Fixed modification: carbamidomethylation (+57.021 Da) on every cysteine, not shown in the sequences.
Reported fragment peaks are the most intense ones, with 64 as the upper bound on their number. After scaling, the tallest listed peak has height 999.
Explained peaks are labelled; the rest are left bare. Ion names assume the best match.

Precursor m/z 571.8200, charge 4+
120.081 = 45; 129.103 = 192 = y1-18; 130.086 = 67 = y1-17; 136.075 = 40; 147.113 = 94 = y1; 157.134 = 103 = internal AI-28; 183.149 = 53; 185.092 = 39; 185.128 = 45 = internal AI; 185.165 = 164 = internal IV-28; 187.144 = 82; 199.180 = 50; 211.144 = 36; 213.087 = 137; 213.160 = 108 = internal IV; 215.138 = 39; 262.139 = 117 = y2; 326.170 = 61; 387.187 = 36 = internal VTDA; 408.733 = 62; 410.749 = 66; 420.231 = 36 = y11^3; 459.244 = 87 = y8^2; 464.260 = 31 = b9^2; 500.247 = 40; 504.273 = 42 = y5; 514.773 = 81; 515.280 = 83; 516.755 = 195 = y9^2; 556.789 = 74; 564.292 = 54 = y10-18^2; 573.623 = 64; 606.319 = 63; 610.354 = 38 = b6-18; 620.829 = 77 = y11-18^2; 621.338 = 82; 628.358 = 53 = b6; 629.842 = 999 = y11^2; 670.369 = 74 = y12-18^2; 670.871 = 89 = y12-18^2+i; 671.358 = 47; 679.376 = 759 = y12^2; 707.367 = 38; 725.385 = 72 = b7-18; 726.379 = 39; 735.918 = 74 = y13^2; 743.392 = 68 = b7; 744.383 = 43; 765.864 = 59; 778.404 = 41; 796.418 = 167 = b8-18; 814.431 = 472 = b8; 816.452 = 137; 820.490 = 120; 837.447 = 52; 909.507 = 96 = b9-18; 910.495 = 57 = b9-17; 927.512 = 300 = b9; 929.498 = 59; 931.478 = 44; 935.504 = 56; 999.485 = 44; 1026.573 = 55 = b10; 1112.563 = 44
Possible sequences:
1. EGLKVTDAIVLLDREQGGKDK - 99%
Calculated monoisotopic mass: 2283.2434 Da
Precursor error: +3.3 ppm
Share of listed intensity explained: 70%
Protein: Uridine 5'-monophosphate synthase (UMPS, P11172)
Species: Homo sapiens

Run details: Origin (species): Homo sapiens. Conditions of this sample: extract: whole proteome; method: triplex SILAC (light/medium/heavy), basic reversed-phase fractionation, Q Exactive; silac mix: light DMSO, medium lenalidomide 1 uM, heavy lenalidomide 10 uM; fraction: 10. Digestion of the proteins employed trypsin. The spectra were recorded with HCD fragmentation.